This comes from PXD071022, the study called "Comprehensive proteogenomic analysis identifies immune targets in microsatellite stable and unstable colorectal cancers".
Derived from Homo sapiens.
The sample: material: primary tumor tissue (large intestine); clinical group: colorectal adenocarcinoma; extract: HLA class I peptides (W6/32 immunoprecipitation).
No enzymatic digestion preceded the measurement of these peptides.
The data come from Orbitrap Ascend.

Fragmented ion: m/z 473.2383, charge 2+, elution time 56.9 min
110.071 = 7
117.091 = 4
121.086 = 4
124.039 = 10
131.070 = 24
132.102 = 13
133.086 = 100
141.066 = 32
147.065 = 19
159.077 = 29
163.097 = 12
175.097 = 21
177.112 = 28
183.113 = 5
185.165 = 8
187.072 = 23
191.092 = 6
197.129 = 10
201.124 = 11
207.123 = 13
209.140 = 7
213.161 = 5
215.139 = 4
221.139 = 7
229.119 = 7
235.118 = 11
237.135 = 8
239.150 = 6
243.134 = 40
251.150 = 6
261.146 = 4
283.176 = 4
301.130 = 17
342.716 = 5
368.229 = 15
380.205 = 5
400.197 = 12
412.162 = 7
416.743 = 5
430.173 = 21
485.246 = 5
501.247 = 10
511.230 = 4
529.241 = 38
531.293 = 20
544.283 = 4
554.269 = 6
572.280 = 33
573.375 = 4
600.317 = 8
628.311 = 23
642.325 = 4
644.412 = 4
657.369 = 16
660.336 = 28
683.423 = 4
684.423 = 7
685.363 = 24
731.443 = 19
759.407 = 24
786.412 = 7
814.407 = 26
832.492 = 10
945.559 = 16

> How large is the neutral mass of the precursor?
Subtract 1.00728 from the m/z and multiply the result by 2: 944.462 Da.

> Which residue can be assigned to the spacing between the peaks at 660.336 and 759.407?
The gap comes to 99.071. The residue that fits is valine (V), residue mass 99.068.

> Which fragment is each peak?
159.077: a2
660.336: y5
759.407: y6
187.072: b2
531.293: y4
368.229: y3
132.102: y1
110.071: immonium H
213.161: y2-H2O
380.205: y6^2
642.325: y5-H2O

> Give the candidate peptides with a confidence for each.
GEVEYHVI - near certain

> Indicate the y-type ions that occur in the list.
y1, y3, y4, y5 and y6.

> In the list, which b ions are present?
b2.